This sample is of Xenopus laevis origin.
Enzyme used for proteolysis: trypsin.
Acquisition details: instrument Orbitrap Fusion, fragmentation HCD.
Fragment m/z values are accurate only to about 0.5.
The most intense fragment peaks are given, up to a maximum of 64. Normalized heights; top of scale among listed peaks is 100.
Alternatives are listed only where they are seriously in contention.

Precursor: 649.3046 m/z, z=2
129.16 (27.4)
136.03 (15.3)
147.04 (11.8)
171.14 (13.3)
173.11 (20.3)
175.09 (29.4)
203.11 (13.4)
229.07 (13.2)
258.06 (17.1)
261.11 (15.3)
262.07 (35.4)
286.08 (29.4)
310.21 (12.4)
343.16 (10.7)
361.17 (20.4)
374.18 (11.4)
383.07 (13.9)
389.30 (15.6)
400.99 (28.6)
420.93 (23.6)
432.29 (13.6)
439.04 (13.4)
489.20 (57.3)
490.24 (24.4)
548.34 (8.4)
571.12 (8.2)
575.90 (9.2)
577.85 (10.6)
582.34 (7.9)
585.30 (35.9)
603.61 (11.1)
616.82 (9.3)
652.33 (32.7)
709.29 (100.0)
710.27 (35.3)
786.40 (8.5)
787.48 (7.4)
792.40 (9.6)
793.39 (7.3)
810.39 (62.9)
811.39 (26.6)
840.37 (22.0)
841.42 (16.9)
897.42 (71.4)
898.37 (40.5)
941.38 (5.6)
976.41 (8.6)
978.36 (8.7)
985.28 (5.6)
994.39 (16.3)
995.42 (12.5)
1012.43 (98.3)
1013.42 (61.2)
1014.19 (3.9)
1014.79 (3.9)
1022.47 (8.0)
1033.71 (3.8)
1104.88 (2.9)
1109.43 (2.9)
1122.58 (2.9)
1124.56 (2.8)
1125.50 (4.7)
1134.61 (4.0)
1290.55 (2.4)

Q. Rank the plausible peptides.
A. DGLDSTGYGAVSR
Estimated probability: 99%
Also possible: none found

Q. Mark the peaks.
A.
| m/z | ion |
|---|---|
| 136.03 | Y immonium |
| 173.11 | b2 |
| 175.09 | y1 |
| 258.06 | a3 |
| 262.07 | y2 |
| 286.08 | b3 |
| 343.16 | y3-H2O |
| 361.17 | y3 |
| 383.07 | b4-H2O |
| 400.99 | b4 |
| 432.29 | y4 |
| 489.20 | y5 |
| 490.24 | y5 isotope |
| 571.12 | b6-H2O |
| 652.33 | y6 |
| 709.29 | y7 |
| 710.27 | y7 isotope |
| 792.40 | y8-H2O |
| 810.39 | y8 |
| 811.39 | y8 isotope |
| 897.42 | y9 |
| 898.37 | y9 isotope |
| 994.39 | y10-H2O |
| 1012.43 | y10 |
| 1013.42 | y10 isotope |
| 1125.50 | y11 |

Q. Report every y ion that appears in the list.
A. y1, y2, y3, y4, y5, y6, y7, y8, y9, y10 and y11.

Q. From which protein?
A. Heterogeneous nuclear ribonucleoprotein H3 isoform X1 (hnrnph3.S, A0A1L8FER8), residues 370 to 382.